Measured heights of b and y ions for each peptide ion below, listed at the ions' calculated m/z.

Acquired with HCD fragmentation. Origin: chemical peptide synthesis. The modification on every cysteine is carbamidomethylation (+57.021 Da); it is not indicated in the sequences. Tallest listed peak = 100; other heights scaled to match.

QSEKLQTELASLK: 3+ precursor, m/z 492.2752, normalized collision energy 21
531.35;100 <y5>
761.44;64 <y7>
673.88;55 <y12(2+)>
418.27;47 <y4>
660.39;44 <y6>
630.36;35 <y11(2+)>
381.22;24 <y7(2+)>
586.32;23 <b5>
565.84;20 <y10(2+)>
347.23;17 <y3>
147.11;15 <y1>
501.80;13 <y9(2+)>
266.18;11 <y5(2+)>
473.24;10 <b4>
445.25;8 <y8(2+)>
260.20;7 <y2>
472.74;7 <b8(2+)>
216.10;6 <b2>
357.69;5 <b6(2+)>
330.70;4 <y6(2+)>
664.86;4 <b12(2+)>
209.64;3 <y4(2+)>
408.22;3 <b7(2+)>

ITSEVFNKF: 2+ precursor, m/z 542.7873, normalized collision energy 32
870.44;100 <y7>
971.48;78 <y8>
215.14;72 <b2>
555.29;57 <y4>
408.22;44 <y3>
294.18;41 <y2>
654.36;40 <y5>
166.09;19 <y1>
783.40;15 <y6>
431.21;9 <b4>
530.28;3 <b5>
278.15;2 <y4(2+)>
327.68;2 <y5(2+)>
392.21;2 <y6(2+)>
302.17;1 <b3>
486.25;1 <y8(2+)>
919.49;1 <b8>

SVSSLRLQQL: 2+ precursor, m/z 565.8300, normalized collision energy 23
944.55;100 <y8>
187.11;62 <b2>
871.50;39 <b8>
500.28;31 <b9(2+)>
260.16;24 <y2>
472.78;19 <y8(2+)>
857.52;15 <y7>
657.40;14 <y5>
274.14;11 <b3>
630.36;10 <b6>
743.44;10 <b7>
770.49;9 <y6>
132.10;5 <y1>
999.56;5 <b9>
388.22;4 <y3>
436.25;4 <b8(2+)>
501.30;4 <y4>
361.17;2 <b4>
474.26;2 <b5>
522.31;2 <y9(2+)>

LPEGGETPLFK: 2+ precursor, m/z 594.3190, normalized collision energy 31
537.78;100 <y10(2+)>
848.45;25 <y8>
977.49;22 <y9>
211.14;10 <b2>
147.11;9 <y1>
504.32;9 <y4>
294.18;8 <y2>
1074.55;6 <y10>
340.19;4 <b3>
605.37;4 <y5>
791.43;3 <y7>
397.21;2 <b4>
583.27;2 <b6>
684.32;2 <b7>
894.46;2 <b9>

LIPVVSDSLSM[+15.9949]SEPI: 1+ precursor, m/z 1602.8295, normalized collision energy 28
811.46;100 <b8>
1374.68;98 <b13>
1376.66;98 <y13>
924.54;65 <b9>
1011.57;51 <b10>
522.36;46 <b5>
1245.64;46 <b12>

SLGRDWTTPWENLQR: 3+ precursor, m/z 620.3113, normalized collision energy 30
471.74;100 <y7(2+)>
942.48;87 <y7>
659.35;59 <y5>
845.43;51 <y6>
917.45;50 <b8>
530.30;30 <y4>
816.40;18 <b7>
829.91;15 <y13(2+)>
175.12;10 <y1>
715.35;9 <b6>
303.18;8 <y2>
416.26;7 <y3>
529.27;7 <b5>
201.12;6 <b2>
522.27;6 <y8(2+)>
1043.53;5 <y8>
423.22;3 <y6(2+)>
1200.58;2 <b10>
459.23;1 <b8(2+)>
600.79;1 <b10(2+)>

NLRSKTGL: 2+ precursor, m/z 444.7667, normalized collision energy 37
599.36;100 <b5>
189.12;66 <y2>
132.10;54 <y1>
384.24;38 <b3>
350.71;31 <b6(2+)>
661.40;31 <y6>
379.22;20 <b7(2+)>
471.27;19 <b4>
228.13;16 <b2>
757.43;16 <b7>
505.30;14 <y5>
290.17;13 <y3>
774.48;11 <y7>
700.41;9 <b6>
387.75;8 <y7(2+)>
331.20;3 <y6(2+)>
418.27;3 <y4>
300.18;2 <b5(2+)>

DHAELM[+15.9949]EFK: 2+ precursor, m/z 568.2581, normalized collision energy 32
253.09;100 <b2>
883.42;48 <y7>
294.18;35 <y2>
510.74;27 <y8(2+)>
324.13;26 <b3>
147.11;25 <y1>
812.39;20 <y6>
566.26;15 <b5>
453.17;14 <b4>
842.33;12 <b7>
683.34;9 <y5>
713.29;9 <b6>
570.26;7 <y4>
423.22;6 <y3>
357.15;2 <b6(2+)>

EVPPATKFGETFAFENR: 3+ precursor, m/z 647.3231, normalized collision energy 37
636.31;100 <y5>
1217.56;88 <y10>
565.27;81 <y4>
1070.49;77 <y9>
783.38;60 <y6>
289.16;42 <y2>
175.12;40 <y1>
884.43;35 <y7>
807.90;34 <y14(2+)>
856.43;32 <y15(2+)>
418.20;24 <y3>
229.12;16 <b2>
673.33;16 <y11(2+)>
759.37;9 <y13(2+)>
1013.47;8 <y8>
1345.65;8 <y11>
723.85;7 <y12(2+)>
1446.70;6 <y12>
283.14;5 <y4(2+)>

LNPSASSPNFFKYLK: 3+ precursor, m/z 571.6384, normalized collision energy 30
743.39;100 <y13(2+)>
228.13;46 <b2>
694.86;40 <y12(2+)>
1056.59;28 <y8>
651.35;22 <y11(2+)>
528.80;19 <y8(2+)>
572.31;16 <y9(2+)>
615.83;15 <y10(2+)>
1230.65;12 <y10>
147.11;11 <y1>
423.26;11 <y3>
698.42;10 <y5>
1143.62;8 <y9>
551.36;7 <y4>
845.49;7 <y6>
1301.69;7 <y11>
260.20;6 <y2>
800.41;4 <y14(2+)>
959.53;4 <y7>
1388.72;4 <y12>

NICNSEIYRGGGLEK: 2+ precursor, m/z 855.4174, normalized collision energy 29
741.85;100 <y13(2+)>
1482.70;45 <y13>
1322.67;34 <y12>
1208.63;25 <y11>
228.13;24 <b2>
798.40;24 <y14(2+)>
992.55;19 <y9>
147.11;18 <y1>
388.16;17 <b3>
879.47;17 <y8>
1121.59;16 <y10>
716.40;7 <y7>
276.16;6 <y2>
1434.68;6 <b13>
589.24;5 <b5>
718.28;5 <b6>
1563.72;5 <b14>